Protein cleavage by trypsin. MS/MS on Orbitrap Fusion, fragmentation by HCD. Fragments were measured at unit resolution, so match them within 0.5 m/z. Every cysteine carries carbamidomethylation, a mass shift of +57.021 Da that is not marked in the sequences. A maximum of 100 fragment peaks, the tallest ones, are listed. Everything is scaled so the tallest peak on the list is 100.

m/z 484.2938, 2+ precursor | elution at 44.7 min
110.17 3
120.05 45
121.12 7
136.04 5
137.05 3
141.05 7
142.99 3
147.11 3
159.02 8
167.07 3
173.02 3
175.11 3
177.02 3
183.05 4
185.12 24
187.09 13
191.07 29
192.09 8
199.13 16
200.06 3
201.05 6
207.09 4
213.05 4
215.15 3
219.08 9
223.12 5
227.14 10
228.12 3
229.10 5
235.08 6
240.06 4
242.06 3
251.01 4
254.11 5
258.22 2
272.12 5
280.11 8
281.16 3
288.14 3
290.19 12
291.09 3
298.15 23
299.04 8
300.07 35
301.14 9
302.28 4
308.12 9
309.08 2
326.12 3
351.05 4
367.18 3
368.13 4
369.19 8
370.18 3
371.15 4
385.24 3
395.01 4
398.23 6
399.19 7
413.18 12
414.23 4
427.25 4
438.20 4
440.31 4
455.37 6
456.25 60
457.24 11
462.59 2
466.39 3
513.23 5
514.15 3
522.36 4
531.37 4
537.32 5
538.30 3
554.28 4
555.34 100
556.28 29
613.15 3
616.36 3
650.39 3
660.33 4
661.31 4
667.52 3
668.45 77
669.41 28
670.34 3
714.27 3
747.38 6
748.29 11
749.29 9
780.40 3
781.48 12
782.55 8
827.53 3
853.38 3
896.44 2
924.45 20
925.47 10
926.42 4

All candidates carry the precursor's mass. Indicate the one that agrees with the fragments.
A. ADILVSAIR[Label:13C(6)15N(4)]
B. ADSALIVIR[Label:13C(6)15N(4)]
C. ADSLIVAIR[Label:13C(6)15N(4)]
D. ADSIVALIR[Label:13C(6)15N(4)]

ADILVSAIR[Label:13C(6)15N(4)], listed as A. Matches (b and y ions) = 13 for A, 6 for B, 9 for C and 8 for D.

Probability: 0.99
Fragment annotation: 555.34 is y5+, 668.45 is y6+, 456.25 is y4+, 300.07 is b3+, 556.28 is y5+ 13C, 669.41 is y6+ 13C, 185.12 is y1+, 298.15 is y2+, 187.09 is b2+, 781.48 is y7+, 413.18 is b4+, 457.24 is y4+ 13C, 369.19 is y3+, 159.02 is a2+, 272.12 is a3+, 537.32 is y5-H2O+, 414.23 is b4+ 13C, 438.20 is y4-H2O+, 650.39 is y6-H2O+, 167.07 is y1-H2O+, 370.18 is y3+ 13C, 896.44 is y8+